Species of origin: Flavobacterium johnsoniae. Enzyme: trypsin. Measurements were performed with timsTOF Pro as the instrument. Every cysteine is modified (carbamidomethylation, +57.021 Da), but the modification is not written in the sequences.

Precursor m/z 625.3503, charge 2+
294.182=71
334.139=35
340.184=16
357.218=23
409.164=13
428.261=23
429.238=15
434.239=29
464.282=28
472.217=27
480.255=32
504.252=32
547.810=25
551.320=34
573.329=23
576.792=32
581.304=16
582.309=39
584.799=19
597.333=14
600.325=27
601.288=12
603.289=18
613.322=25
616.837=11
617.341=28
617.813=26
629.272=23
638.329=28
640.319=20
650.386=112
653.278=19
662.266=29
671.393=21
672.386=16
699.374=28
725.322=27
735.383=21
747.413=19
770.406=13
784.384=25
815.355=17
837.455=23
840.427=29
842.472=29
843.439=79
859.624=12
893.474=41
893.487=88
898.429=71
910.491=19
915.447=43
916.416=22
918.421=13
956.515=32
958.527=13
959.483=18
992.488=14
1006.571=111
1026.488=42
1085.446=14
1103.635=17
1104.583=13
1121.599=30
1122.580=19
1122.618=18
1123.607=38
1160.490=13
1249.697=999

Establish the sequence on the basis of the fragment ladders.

Precursor m/z 625.3503, charge 2+, neutral mass 1248.686 Da.

For the y series, read from the C-terminus and start from water plus a proton (19.018):
y2 294.182: +275.164 = a mass that would fit F + K
y4 464.282: +170.100 = a mass that would fit A + V, or G + L/I
y5 551.320: +87.038 = S
y6 650.386: +99.066 = V
y8 893.487: +243.101 = a mass that would fit D + Q, or E + N, or G + W
y9 1006.571: +113.084 = L/I
y10 1121.599: +115.028 = D
Taking the last y ion from MH+ leaves 128.09 = K

b ions: N-terminus first, starting mass one proton (1.007):
b(n) 357.218: +356.211 = a stretch of undetermined residues
b(n) 600.325: +243.107 = a mass that would fit D + K, or G + W
b(n) 699.374: +99.049 = V
b(n) 843.439: +144.065 = a mass that would fit G + S
b(n) 956.515: +113.076 = L/I
MH+ - H2O - last b ion: 275.17 = a mass that would fit F + K

Given the precursor mass, the b ion at 843.439 and the y ion at 464.282 break bonds that are 57.02 apart: G

These steps get as far as KDL[gap 243.107]VSGL[gap 275.164], leaving the gaps open. Each L may be isoleucine.

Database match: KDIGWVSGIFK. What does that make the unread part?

243.107: GW, 243.101 by calculation
275.164: FK, 275.163 by calculation
Peptide mass: 1248.687 Da (calculated).

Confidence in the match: almost certain
What each peak is: y2 = 294.182 | b3-NH3 = 340.184 | b3 = 357.218 | y4 = 464.282 | internal-DIGW = 472.217 | y5 = 551.320 | b5-H2O = 582.309 | b5 = 600.325 | precursor-NH3++ = 616.837 | y6 = 650.386 | b6 = 699.374 | b8 = 843.439 | y8 = 893.487 | b9 = 956.515 | y9 = 1006.571 | y10-NH3 = 1104.583 | y10 = 1121.599 | precursor = 1249.697